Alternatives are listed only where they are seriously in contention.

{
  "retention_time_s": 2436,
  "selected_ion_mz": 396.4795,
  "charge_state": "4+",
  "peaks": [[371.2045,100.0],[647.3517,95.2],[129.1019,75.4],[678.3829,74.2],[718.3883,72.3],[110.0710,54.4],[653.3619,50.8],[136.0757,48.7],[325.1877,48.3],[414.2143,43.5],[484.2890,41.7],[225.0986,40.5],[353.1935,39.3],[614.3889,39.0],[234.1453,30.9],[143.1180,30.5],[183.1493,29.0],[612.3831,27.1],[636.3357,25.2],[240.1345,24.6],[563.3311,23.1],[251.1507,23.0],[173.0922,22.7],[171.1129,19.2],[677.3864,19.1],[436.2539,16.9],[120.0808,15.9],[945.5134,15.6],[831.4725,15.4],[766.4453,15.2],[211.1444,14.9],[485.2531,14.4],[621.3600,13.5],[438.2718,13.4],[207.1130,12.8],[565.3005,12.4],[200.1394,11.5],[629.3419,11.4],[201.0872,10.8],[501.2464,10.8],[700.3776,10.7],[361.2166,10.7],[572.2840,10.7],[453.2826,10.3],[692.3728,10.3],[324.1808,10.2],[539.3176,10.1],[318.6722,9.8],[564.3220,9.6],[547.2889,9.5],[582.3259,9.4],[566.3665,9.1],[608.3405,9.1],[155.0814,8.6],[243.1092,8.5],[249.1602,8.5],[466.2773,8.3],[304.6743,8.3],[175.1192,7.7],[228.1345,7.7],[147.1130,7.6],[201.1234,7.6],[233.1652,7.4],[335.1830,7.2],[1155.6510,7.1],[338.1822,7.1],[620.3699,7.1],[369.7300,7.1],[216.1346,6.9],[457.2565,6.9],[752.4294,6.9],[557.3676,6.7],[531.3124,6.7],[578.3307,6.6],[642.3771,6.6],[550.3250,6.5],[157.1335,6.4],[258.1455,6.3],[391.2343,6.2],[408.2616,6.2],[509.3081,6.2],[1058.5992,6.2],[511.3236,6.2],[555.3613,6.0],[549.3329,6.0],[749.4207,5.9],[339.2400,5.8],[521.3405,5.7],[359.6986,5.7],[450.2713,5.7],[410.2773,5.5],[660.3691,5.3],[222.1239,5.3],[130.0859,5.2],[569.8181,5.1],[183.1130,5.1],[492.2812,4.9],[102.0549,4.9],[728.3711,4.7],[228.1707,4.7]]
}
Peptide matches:
#1 VAEKPLNLAYIHSK	firm
Mods: none | Formula: C73H119N19O20 | Bond coverage: 12 of 13 | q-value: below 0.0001 | Taxon: Pisum sativum | Neutral mass: 1581.889 Da | Residues whose order the peaks leave open: V1-A2
Peak annotations: 147.1130 = y1 | 234.1453 = y2 | 371.2045 = y3 | 484.2890 = y4 | 647.3517 = y5 | 324.1808 = y5++ | 718.3883 = y6 | 359.6986 = y6++ | 240.1345 = y6+++ | 831.4725 = y7 | 945.5134 = y8 | 1058.5992 = y9 | 1155.6510 = y10 | 578.3307 = y10++ | 642.3771 = y11++ | 171.1129 = b2 | 752.4294 = b7 | 129.1019 = y1-H2O | 130.0859 = y1-NH3 | 216.1346 = y2-H2O | 353.1935 = y3-H2O | 466.2773 = y4-H2O | 629.3419 = y5-H2O | 700.3776 = y6-H2O | 569.8181 = y10-NH3++ | 621.3600 = b6-NH3 | 143.1180 = a2 | 173.0922 = internal AE-CO | 183.1493 = internal PL-CO | 200.1394 = internal LN-CO | 201.0872 = internal AE | 211.1444 = internal PL | 225.0986 = internal HS | 228.1345 = internal LN | 251.1507 = internal IH | 258.1455 = internal EK | 325.1877 = internal PLN | 338.1822 = internal IHS | 339.2400 = internal KPL | 414.2143 = internal YIH | 438.2718 = internal PLNL | 453.2826 = internal KPLN | 485.2531 = internal AYIH | 501.2464 = internal YIHS | 509.3081 = internal PLNLA | 102.0549 = imm E | 110.0710 = imm H | 136.0757 = imm Y

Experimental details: Sampled organism(s): Lathyrus oleraceus. Digestion protease: trypsin. These spectra were measured on Orbitrap Eclipse.